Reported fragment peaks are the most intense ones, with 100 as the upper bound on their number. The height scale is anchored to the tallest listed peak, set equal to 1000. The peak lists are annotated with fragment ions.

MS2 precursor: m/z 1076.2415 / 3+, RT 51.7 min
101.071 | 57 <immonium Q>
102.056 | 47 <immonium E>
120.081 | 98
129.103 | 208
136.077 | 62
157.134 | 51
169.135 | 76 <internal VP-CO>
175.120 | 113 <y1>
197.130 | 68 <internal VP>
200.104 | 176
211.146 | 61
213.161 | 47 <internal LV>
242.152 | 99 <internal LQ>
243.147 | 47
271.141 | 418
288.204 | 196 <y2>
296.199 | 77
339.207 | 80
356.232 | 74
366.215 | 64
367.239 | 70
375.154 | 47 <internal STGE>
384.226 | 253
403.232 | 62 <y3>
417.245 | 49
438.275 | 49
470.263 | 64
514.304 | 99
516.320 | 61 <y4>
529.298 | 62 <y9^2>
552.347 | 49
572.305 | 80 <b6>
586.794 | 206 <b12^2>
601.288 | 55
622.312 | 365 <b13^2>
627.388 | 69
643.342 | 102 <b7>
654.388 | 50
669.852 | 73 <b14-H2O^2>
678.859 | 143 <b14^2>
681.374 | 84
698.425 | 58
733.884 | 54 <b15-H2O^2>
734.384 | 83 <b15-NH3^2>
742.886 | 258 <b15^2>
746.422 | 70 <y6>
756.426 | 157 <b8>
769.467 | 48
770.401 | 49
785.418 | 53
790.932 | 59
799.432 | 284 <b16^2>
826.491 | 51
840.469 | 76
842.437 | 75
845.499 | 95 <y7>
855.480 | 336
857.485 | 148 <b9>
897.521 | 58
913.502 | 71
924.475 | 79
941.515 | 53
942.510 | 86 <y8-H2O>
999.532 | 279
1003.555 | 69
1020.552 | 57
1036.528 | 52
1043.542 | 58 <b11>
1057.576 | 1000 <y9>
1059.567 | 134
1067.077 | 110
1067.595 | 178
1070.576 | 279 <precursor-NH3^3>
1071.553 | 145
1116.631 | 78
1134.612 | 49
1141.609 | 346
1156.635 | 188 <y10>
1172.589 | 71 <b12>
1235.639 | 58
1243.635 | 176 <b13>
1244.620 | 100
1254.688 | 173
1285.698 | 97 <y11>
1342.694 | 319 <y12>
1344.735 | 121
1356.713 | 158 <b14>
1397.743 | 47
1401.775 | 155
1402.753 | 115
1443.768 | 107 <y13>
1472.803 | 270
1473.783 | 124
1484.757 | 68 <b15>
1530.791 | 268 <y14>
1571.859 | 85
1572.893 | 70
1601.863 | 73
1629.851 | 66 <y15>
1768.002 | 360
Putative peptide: DAGTKVALTGEEALQLVSTGEVPDVMVLDLR
How sure: very strong
Mods: none
Calculated mass: 3225.6803 Da
Explained intensity: 48%
Bonds covered: 22 of 30
Protein match: Response regulator (DVU_2966, Q726Z0)
Taxon: Nitratidesulfovibrio vulgaris
Looks chimeric with: QAAIPVVAFIAAGSPPMILER (2+), giving b2 200.104, b3 271.141, b4 384.226, y3 417.245, y7 855.480, b9 897.521, y9 999.532, y11 1141.609, y12 1254.688, y14 1472.803, y17 1768.002

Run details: Organisms in this study: Nitratidesulfovibrio vulgaris str. Hildenborough and Methanococcus maripaludis S2. Conditions of this sample: material: whole cells; medium: CCMA medium, anaerobic, 37 °C; time: stationary phase. Enzyme: trypsin. Mass spectrometer: Orbitrap Exploris 480. Fragmentation method: HCD.